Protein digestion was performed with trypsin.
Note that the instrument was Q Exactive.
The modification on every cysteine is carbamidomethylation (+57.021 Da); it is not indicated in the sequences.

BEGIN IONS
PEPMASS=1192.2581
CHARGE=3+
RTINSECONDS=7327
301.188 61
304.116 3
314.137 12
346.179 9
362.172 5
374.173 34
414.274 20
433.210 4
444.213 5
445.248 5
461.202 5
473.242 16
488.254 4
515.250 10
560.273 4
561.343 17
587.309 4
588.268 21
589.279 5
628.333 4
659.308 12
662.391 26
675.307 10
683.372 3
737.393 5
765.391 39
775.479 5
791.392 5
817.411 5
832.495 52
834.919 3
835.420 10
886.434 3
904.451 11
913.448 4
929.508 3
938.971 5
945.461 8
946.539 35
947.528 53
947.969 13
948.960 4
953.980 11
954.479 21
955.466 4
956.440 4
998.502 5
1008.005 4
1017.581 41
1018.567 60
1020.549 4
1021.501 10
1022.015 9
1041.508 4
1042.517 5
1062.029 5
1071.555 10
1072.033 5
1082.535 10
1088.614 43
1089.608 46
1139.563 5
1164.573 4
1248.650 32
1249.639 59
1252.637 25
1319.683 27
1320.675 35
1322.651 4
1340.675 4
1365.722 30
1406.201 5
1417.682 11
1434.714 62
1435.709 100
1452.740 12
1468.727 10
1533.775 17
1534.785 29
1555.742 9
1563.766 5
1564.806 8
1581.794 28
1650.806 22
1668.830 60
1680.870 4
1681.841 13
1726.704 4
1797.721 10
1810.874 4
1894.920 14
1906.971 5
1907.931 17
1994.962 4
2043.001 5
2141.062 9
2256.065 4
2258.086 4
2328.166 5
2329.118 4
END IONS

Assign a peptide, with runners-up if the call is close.
LSGADAIHPGYGLLSESPEFVDACAANGITFIGPK
How sure: 0.99

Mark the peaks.
301.188 = y(3) | 304.116 = int. SES | 314.137 = int. ESP | 362.172 = int. FVD | 374.173 = int. PEF | 414.274 = y(4) | 433.210 = int. FVDA | 444.213 = b(5) | 461.202 = int. SPEF | 473.242 = int. PEFV | 488.254 = int. PGYGL | 515.250 = b(6) | 561.343 = y(5) | 588.268 = int. PEFVD | 628.333 = b(7) | 659.308 = int. PEFVDA | 662.391 = y(6) | 683.372 = b(14)++ | 737.393 = a(8) | 765.391 = b(8) | 775.479 = y(7) | 791.392 = b(16)++ | 832.495 = y(8) | 834.919 = b(17)++ | 929.508 = y(9)-NH3 | 938.971 = b(19)-H2O++ | 945.461 = y(18)-NH3++ | 946.539 = y(9) | 947.969 = b(19)++ | 953.980 = y(18)++ | 954.479 = y(18)++ M+1 | 1017.581 = y(10) | 1021.501 = b(20)++ | 1062.029 = y(20)++ | 1082.535 = b(11) | 1088.614 = y(11) | 1089.608 = y(11) M+1 | 1139.563 = b(12) | 1248.650 = y(12) | 1252.637 = b(13) | 1319.683 = y(13) | 1365.722 = b(14) | 1417.682 = y(14)-NH3 | 1434.714 = y(14) | 1435.709 = y(14) M+1 | 1452.740 = b(15) | 1533.775 = y(15) | 1534.785 = y(15) M+1 | 1563.766 = b(16)-H2O | 1581.794 = b(16) | 1650.806 = b(17)-H2O | 1668.830 = b(17) | 1680.870 = y(16) | 1894.920 = b(19) | 1906.971 = y(18) | 2141.062 = b(21) | 2256.065 = b(22)